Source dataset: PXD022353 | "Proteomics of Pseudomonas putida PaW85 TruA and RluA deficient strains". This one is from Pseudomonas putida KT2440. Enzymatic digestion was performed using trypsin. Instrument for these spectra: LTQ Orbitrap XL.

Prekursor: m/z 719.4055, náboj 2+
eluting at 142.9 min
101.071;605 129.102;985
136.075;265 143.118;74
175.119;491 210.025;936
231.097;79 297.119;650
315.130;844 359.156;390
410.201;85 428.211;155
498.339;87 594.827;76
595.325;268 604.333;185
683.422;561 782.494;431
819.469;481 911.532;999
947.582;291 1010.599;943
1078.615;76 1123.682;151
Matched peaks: {"175.119": "y1", "498.339": "y4", "683.422": "y6", "782.494": "y7", "911.532": "y8", "1010.599": "y9", "1123.682": "y10", "315.130": "b3", "428.211": "b4", "297.119": "b3-H2O", "410.201": "b4-H2O", "101.071": "imm Q"}
Potential peptides: {"EGQIVEVGQPLLR": "99%"}
PTMs: none
Backbone bonds with an ion: 7 of 12
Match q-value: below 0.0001
Protein match: Membrane fusion protein (MFP) family protein (PP_0166, Q88RG4)
Observed mass: 1436.796 Da
Order taken from the database: E1-Q3, G8-Q9, P10-L12